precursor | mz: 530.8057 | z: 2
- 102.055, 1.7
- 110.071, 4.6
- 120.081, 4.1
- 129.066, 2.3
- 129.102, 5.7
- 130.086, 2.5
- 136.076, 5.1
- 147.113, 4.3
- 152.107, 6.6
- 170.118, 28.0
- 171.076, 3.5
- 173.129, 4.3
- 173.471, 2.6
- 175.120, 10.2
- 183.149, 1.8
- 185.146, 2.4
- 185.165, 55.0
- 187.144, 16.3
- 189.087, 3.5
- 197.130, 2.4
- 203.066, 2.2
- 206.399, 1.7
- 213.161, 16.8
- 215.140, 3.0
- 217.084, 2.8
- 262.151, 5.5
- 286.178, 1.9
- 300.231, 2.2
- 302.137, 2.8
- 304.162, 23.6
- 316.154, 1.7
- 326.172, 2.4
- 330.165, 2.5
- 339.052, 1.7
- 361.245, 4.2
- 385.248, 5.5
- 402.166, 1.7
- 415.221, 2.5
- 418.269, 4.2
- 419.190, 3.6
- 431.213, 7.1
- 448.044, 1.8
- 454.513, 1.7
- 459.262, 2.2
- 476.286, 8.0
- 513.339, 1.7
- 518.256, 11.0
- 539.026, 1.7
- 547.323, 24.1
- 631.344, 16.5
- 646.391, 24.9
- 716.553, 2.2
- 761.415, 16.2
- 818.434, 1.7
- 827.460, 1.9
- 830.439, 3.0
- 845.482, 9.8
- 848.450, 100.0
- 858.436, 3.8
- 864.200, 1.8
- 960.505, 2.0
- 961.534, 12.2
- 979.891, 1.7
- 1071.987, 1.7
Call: VLSDVAK(hib)SR - fairly confident, 90%
Mods: hydroxyisobutyrylation on K7
Formula: C45H81N13O16
Monoisotopic mass: 1059.5924 Da
Precursor mass error: +4.2 ppm
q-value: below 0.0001
Protein: Inositol 1,4,5-trisphosphate-gated calcium channel ITPR1 (Itpr1, P11881)
Organism: Mus musculus
Precursor neutral mass: 1059.597 Da
Fragment ions: 175.120 y1 | 185.165 a2 | 203.066 int(SD) | 213.161 b2 | 262.151 y2 | 286.178 int(AK(hib)) | 302.137 int(SDV) | 316.154 int(LSD) | 385.248 int(VAK(hib)) | 415.221 b4 | 459.262 y3-NH3 | 476.286 y3 | 547.323 y4 | 646.391 y5 | 761.415 y6 | 830.439 y7-H2O | 848.450 y7 | 961.534 y8

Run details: Sample: Mus musculus. The proteins were cleaved with trypsin. The instrument was Q Exactive Plus, and the fragmentation method was HCD.